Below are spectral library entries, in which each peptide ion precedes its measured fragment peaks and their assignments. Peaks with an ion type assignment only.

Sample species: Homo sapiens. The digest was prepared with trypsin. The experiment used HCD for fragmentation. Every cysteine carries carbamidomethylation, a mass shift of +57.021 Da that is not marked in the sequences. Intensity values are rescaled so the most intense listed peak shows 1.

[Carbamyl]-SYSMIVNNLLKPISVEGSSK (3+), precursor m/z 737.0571
214.1191 [0.02][int. VN] 223.1075 [0.31][int. YS-CO] 228.1333 [0.02][int. NL] 229.0931 [0.04][int. NN]
233.0915 [0.02][int. YS-H2O] 234.1444 [0.05][y2] 251.1015 [0.15][int. YS] 276.0973 [0.30][b2-H2O]
294.1077 [0.13][b2] 298.1739 [0.02][int. PIS] 321.1769 [0.03][y3] 328.1615 [0.04][int. VNN]
332.1621 [0.05][int. SMI] 341.2162 [0.02][int. NLL] 342.1756 [0.17][int. NNL] 353.1444 [0.04][a3]
363.1290 [0.68][b3-H2O] 378.1981 [0.13][y4] 381.1401 [0.25][b3] 441.2464 [0.09][int. IVNN]
455.2616 [0.05][int. NNLL] 489.2342 [0.03][y5-H2O] 494.1722 [0.22][b4-H2O] 507.2409 [0.10][y5]
512.1820 [0.11][b4] 516.2910 [0.11][y10^2+] 606.3126 [0.04][y6] 625.2673 [0.05][b5]
693.3406 [0.22][y7] 743.4175 [0.25][y14^2+] 783.9469 [0.04][y15-H2O^2+] 792.9526 [0.63][y15^2+]
806.4265 [0.04][y8] 849.4922 [0.72][y16^2+] 903.4772 [1.00][y9] 915.0135 [0.46][y17^2+]
949.5229 [0.04][y18-H2O^2+] 950.0197 [0.05][y18-NH3^2+] 958.5287 [0.62][y18^2+] 1031.5673 [0.27][y10]
1040.0635 [0.04][y19^2+] 1065.5092 [0.04][b9] 1126.6439 [0.03][y11-H2O] 1144.6617 [0.17][y11]
1485.8214 [0.10][y14]
Conf.: 99%